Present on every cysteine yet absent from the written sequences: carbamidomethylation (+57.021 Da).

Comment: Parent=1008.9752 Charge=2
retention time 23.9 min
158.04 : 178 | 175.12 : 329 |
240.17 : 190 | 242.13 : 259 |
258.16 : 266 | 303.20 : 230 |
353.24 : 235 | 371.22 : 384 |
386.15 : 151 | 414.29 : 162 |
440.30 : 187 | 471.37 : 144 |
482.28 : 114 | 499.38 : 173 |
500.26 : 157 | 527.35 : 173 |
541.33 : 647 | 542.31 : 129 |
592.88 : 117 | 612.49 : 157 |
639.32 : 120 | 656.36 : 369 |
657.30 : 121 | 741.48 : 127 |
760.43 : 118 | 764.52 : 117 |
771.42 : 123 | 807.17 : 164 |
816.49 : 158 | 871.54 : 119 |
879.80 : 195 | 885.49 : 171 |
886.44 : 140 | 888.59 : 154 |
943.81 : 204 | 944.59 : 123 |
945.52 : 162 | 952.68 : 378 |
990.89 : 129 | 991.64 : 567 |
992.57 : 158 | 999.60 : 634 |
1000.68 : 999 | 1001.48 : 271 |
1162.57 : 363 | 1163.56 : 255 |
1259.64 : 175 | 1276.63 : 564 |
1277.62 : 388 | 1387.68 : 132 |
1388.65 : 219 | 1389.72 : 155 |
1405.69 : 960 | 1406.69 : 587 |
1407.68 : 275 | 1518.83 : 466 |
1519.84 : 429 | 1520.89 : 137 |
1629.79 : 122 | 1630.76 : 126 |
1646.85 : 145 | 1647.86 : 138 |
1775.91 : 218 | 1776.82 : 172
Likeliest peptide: IKEQIENYNNDDTHQR
Estimated probability: 99%
Could also be: none in contention
Modified residues: none | Formula: C83H129N27O32 | Monoisotopic mass: 2015.9297 Da | Precursor mass error: +3.0 ppm | Bonds covered: 15 of 15 | Species: Trypanosoma brucei | Measured neutral mass: 2015.936 Da | Order not fixed by the main ion series: none
Peak assignments: 1405.69 = y11+, 541.33 = y4+, 999.60 = y8+, 1406.69 = y11+ isotope, 1276.63 = y10+, 1518.83 = y12+, 1519.84 = y12+ isotope, 1277.62 = y10+ isotope, 371.22 = b3+, 952.68 = y15++, 656.36 = y5+, 1162.57 = y9+, 175.12 = y1+, 242.13 = b2+, 1163.56 = y9+ isotope, 353.24 = b3-H2O+, 303.20 = y2+, 1388.65 = y11-NH3+, 1775.91 = y14+, 440.30 = y3+, 1259.64 = y10-NH3+, 499.38 = b4+, 1776.82 = y14+ isotope, 885.49 = y7+, 612.49 = b5+, 1389.72 = y11-NH3+ isotope, 888.59 = y14++, 1646.85 = y13+, 471.37 = a4+, 1647.86 = y13+ isotope, 1387.68 = y11-H2O+, 542.31 = y4+ isotope, 741.48 = b6+, 1630.76 = y13-NH3+ isotope, 771.42 = y6+, 1629.79 = y13-NH3+, 657.30 = y5+ isotope, 482.28 = b4-NH3+

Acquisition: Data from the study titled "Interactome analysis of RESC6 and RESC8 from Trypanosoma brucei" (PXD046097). The analysed material came from Trypanosoma brucei. Experimental condition: strain: procyclic form 29-13; material: mitochondrial extract; extract: streptavidin pulldown of biotinylated proteins; genotype: RESC8-TurboID, RESC14 RNAi. The peptides result from digestion with trypsin. Instrument: Orbitrap Fusion Lumos; fragmentation: HCD. Fragment tolerance: 0.5 m/z.